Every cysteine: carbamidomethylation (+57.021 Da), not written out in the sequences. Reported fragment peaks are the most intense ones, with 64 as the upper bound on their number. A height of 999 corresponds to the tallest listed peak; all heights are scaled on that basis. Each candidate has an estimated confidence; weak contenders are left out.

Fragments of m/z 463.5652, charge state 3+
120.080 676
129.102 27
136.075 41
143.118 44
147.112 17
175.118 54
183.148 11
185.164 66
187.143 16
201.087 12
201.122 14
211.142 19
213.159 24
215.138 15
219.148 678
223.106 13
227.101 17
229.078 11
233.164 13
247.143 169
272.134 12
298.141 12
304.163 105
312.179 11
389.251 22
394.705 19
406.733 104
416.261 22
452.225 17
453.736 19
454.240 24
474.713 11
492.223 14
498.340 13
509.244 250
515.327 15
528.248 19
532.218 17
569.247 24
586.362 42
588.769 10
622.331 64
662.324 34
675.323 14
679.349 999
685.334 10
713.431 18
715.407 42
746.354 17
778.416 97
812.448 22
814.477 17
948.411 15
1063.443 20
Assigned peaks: y1 175.118; y2 312.179; y4 528.248; y5 675.323; y6 746.354; y8 948.411; y8++ 474.713; y9 1063.443; y9++ 532.218; y10++ 588.769; b2 213.159; a2 185.164; imm F 120.080
Rank 1: IVLDN(+0.98)SAFSEHR (confidence 90%)
Modifications: deamidation on N5 | Formula: C60H93N17O21 | Error: +0.4 ppm | Explained intensity: 23% | Cleavages seen: 8 of 11 | Source protein: Probable clathrin heavy chain 1 (chc-1, P34574) | Position in protein: 1013-1024 | Protein's organism: Caenorhabditis elegans | Observed mass: 1387.674 Da | Order not shown by the fragments: I1-V2, N5-S6, S9-E10

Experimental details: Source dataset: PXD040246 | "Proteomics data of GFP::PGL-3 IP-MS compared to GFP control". Origin (species): Caenorhabditis elegans. The sample: material: embryos; treatment: heat stress (26 °C); extract: GFP-Trap immunoprecipitation. Peptides were produced with trypsin as the protease. Fragmentation: HCD; instrument: Orbitrap Exploris 480.